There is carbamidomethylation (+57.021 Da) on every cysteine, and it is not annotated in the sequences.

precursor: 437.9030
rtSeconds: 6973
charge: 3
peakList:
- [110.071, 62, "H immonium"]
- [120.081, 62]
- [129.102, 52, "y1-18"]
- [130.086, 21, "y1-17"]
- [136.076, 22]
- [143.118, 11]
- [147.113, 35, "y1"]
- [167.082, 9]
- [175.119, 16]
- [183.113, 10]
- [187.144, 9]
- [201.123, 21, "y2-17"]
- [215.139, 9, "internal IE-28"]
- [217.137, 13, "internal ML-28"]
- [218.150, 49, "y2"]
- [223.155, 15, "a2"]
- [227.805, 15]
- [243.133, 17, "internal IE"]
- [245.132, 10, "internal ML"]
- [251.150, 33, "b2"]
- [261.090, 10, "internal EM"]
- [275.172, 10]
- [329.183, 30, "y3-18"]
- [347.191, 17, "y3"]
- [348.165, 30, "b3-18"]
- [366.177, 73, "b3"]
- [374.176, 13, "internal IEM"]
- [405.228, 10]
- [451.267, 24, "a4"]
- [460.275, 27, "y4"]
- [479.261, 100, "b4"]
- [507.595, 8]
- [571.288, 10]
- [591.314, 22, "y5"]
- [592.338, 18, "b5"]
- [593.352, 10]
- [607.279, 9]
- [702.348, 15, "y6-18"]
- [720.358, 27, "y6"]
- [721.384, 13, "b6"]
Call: HLDLIEMLEAK (confident, 99%)
PTMs: none
Calculated mass: 1310.6904 Da
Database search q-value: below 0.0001
Precursor neutral mass: 1310.687 Da
Stretches of unproven order: H1-L2

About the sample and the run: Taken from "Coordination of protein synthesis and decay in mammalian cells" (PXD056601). organism=Mus musculus. Digestion of the proteins employed trypsin. MS instrument: Orbitrap Exploris 480 | fragmentation: HCD.